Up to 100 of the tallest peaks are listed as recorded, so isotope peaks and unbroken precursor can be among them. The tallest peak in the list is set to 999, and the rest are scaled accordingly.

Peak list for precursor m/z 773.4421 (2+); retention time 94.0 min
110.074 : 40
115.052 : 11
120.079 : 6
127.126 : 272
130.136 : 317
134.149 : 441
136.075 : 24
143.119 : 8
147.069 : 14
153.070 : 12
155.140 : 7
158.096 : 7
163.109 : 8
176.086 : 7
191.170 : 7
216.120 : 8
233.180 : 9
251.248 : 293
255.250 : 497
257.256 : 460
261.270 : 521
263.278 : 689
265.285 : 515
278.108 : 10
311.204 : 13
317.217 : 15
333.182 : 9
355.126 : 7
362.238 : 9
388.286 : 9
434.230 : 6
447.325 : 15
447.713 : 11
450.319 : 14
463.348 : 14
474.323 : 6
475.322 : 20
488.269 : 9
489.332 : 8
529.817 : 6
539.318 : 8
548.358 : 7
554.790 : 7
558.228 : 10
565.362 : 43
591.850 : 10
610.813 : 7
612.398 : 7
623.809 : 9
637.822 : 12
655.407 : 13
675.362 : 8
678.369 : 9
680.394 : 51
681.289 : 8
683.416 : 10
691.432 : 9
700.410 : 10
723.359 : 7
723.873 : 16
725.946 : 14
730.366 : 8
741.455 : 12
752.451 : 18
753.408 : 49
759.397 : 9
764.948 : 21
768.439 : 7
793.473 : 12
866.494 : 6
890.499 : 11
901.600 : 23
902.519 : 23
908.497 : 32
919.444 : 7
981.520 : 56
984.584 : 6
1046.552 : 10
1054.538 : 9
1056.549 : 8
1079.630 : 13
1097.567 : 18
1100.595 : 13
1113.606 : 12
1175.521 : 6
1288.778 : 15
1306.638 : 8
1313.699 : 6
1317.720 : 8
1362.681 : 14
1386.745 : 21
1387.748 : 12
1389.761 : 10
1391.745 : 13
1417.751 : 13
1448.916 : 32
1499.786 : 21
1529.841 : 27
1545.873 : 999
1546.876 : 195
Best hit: (tmtpro)-GIYDIDNK(tmtpro)
Certainty: likely
Precursor neutral mass: 1544.870 Da
Ions assigned:
ion	m/z
prec	1545.873
reporter ion	134.149
reporter ion	130.136
reporter ion	127.126
prec iso1	1546.876
b6	981.520
y3	680.394
b4	753.408
y2	565.362
y5	908.497
Imm-Y	136.075
b2	475.322
a2	447.325
y4	793.473
y5-H2O	890.499
y6-NH3	1054.538
b1	362.238
b5	866.494

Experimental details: In terms of species, the sample is from Cricetulus griseus. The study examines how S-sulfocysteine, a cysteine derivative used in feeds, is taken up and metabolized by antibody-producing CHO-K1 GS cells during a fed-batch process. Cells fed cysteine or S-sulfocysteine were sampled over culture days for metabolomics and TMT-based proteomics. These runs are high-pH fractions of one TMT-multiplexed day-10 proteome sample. The sample: run type: fraction series; strain: CHO-K1 GS; material: cells; extract: tryptic peptides, high pH reversed-phase fraction; fraction: fraction 2. enzyme=trypsin. Data were collected on timsTOF Pro.